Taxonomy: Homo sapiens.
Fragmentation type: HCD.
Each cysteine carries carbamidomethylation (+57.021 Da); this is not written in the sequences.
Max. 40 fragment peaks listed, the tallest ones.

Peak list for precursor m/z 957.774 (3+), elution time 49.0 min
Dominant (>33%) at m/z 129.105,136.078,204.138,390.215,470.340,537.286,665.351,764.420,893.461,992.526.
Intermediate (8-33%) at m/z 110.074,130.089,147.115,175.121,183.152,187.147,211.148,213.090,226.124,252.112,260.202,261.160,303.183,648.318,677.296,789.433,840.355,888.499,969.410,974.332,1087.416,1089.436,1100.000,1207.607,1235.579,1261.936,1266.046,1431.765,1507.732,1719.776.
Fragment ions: y6 at 665.351, y8 at 893.461, y5 at 537.286, y7 at 764.420, y4 at 390.215, y9 at 992.526, y1 at 175.121, y6-NH3 at 648.318, y3 at 303.183
Peptide: PPPTSRLPEGCGGGGGGSEEVEVQFSAGR [90%]
Modified residues: only the fixed ones
Chemical formula: C119H187N37O44S
Intensity explained: 44%
Neutral mass: 2870.300 Da
Order not fixed by the main ion series: P1-E20, A27-G28